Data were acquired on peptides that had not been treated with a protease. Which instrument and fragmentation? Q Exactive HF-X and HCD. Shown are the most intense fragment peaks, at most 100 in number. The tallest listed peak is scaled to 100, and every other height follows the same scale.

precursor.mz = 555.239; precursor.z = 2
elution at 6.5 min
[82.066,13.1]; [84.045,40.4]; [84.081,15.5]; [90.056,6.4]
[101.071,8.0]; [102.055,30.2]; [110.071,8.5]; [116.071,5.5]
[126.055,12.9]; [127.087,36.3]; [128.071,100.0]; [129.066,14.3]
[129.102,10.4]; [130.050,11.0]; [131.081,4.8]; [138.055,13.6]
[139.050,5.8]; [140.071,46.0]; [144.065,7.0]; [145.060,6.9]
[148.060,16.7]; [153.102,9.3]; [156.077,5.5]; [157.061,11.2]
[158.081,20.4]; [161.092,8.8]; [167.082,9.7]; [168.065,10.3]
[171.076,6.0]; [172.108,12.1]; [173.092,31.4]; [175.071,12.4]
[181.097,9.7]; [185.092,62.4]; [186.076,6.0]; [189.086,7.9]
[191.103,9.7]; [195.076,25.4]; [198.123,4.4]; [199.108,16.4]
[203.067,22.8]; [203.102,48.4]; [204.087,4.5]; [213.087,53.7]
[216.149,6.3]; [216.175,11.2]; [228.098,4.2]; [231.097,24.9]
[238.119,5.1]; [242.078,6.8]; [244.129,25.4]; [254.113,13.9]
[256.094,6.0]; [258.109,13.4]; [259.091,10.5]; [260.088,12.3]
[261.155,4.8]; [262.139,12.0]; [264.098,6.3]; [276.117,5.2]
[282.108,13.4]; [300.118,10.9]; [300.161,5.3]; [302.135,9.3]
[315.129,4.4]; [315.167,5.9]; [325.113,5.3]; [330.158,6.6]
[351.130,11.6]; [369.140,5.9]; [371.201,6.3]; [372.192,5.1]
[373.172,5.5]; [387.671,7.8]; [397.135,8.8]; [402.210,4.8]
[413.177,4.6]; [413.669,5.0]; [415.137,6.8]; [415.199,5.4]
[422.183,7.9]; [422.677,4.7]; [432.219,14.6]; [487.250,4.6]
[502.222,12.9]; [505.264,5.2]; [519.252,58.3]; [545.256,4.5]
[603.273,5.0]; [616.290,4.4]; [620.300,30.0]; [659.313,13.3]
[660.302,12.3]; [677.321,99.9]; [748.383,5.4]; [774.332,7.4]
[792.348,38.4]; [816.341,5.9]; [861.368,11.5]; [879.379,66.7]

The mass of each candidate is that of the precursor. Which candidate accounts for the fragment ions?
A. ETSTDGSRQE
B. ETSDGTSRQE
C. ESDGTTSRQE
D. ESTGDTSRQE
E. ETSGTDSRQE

Best fit: B
Matched ions (b and y): 7 for A, 9 for B, 5 for C, 6 for D and 7 for E.

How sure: confident, 99%
Peak annotations:
677.32	y(6)
879.38	y(8)
519.25	y(4)
213.09	b(2)-H2O
203.10	a(2)
84.05	Imm-E-H2O
792.35	y(7)
102.06	a(1)
620.30	y(5)
231.10	b(2)
203.07	internal-SD
148.06	y(1)
432.22	y(3)
258.11	y(2)-H2O
659.31	y(6)-H2O
502.22	y(4)-NH3
175.07	internal-SD-CO
260.09	internal-SDG
861.37	y(8)-H2O
130.05	y(1)-H2O
300.12	b(3)-H2O
259.09	y(2)-NH3
161.09	internal-TS-CO
101.07	Imm-Q
189.09	internal-TS
387.67	y(7)-H2O++
774.33	y(7)-H2O
242.08	internal-SDG-H2O
330.16	y(6)-H2O++
171.08	internal-TS-H2O
816.34	b(8)-H2O
276.12	y(2)
603.27	y(5)-NH3
402.21	internal-GTSR